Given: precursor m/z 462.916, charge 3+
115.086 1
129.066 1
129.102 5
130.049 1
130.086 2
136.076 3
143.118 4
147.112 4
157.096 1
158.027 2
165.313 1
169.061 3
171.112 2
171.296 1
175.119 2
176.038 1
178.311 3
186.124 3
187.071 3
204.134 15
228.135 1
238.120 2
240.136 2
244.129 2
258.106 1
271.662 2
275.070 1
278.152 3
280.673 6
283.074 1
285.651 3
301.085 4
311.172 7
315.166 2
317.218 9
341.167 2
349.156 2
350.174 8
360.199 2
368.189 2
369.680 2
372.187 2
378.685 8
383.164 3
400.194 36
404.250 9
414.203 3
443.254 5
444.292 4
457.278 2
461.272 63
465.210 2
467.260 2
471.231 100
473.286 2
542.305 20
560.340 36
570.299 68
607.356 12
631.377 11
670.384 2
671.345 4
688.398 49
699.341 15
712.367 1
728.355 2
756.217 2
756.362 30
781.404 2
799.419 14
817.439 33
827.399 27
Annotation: 471.231: b5; 570.299: b6; 461.272: y5; 688.398: y8; 560.340: y6; 400.194: b4; 817.439: y9; 756.362: b8; 827.399: b9; 542.305: a6; 699.341: b7; 204.134: y2; 631.377: y7; 317.218: y3; 404.250: y4; 350.174: b7^2; 378.685: b8^2; 280.673: y6^2; 129.102: y1-18; 671.345: a7; 147.112: y1; 143.118: AV-28 internal; 186.124: y2-18; 414.203: b9^2; 285.651: b6^2; 187.071: AD internal; 383.164: b4-17; 670.384: y8-18; 244.129: VGS internal; 315.166: AVGS internal; 369.680: b8-18^2; 341.167: b7-18^2; 130.086: y1-17; 171.112: AV internal; 129.066: GA internal; 228.135: GAV internal; 157.096: VG internal
Shortlist:
- RGADAVEGAVGSLGK: almost certain
Elemental formula: C57H99N19O21
Monoisotopic mass: 1385.7263 Da
Bond coverage: 11 of 14
Residues the ladder does not order: R1-D4

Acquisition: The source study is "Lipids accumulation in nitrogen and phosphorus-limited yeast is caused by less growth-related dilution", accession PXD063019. The study covers Yarrowia lipolytica and Rhodotorula toruloides. Sample conditions: strain: IFO0880; material: cells; method: label-free data-dependent acquisition, Orbitrap Fusion Lumos. The enzyme used for digestion was trypsin. Peptides were fragmented with HCD.